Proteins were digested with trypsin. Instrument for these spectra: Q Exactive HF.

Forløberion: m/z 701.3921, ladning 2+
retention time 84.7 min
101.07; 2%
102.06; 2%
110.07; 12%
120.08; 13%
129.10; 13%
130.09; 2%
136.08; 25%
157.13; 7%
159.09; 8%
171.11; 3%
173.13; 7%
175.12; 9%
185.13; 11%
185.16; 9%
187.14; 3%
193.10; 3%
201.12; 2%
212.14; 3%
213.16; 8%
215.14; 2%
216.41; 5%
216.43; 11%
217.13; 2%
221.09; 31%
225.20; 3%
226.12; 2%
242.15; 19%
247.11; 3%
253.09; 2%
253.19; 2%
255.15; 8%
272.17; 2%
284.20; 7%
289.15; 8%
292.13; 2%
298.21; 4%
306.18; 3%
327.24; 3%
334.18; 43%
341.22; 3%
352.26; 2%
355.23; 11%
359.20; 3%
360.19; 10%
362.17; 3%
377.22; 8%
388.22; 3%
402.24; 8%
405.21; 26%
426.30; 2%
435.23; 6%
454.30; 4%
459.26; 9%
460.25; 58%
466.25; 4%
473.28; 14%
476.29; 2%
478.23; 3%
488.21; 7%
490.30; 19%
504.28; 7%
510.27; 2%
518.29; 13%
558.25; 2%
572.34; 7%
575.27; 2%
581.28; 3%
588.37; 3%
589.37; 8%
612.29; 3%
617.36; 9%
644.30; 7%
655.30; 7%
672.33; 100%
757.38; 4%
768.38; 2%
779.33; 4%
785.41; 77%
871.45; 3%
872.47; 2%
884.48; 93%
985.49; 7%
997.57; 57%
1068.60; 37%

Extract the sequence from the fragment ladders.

Precursor m/z = 701.3921, charge = 2+, neutral mass = 1400.770 Da.

The y-ion series, read from the C-terminus, with a start of 19.018 (water plus a proton):
y1 175.12: +156.10 = R
y2 272.17: +97.05 = P
y3 359.20: +87.03 = S
y4 460.25: +101.05 = T
y5 575.27: +115.02 = D
y6 672.33: +97.06 = P
y7 785.41: +113.08 = L/I
y8 884.48: +99.07 = V
y9 997.57: +113.09 = L/I
y10 1068.60: +71.03 = A
From the last y ion to the whole peptide (MH+): 333.18 = unidentified residues

From a start of one proton (1.007), the b ions read from the N-terminal end:
b2 221.09: +220.08 = tentatively G + Y, order unknown
b3 334.18: +113.09 = L/I
b4 405.21: +71.03 = A
b5 518.29: +113.08 = L/I
b6 617.36: +99.07 = V

What the steps support is [gap 220.08]LALVLPDTSPR; they leave the rest open. Any L could be I.

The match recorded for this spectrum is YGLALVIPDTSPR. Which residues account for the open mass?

- YG: calculated 220.085, observed 220.08
The peptide's calculated mass is 1400.766 Da.

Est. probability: 0.99
Labelled peaks: 672.33 = y6+, 884.48 = y8+, 785.41 = y7+, 460.25 = y4+, 997.57 = y9+, 334.18 = b3+, 1068.60 = y10+, 221.09 = b2+, 405.21 = b4+, 136.08 = imm(Y), 242.15 = internal GLA, 490.30 = a5+, 518.29 = b5+, 355.23 = internal GLAL, 185.13 = internal LA, 617.36 = b6+, 185.16 = internal LV-CO, 175.12 = y1+, 255.15 = y2-NH3+, 213.16 = internal LV, 589.37 = a6+, 377.22 = a4+, 284.20 = internal ALV, 655.30 = y6-NH3+, 157.13 = internal LA-CO, 298.21 = internal LAL, 193.10 = a2+, 306.18 = a3+, 359.20 = y3+, 171.11 = internal GL, 768.38 = y7-NH3+, 575.27 = y5+, 558.25 = y5-NH3+, 272.17 = y2+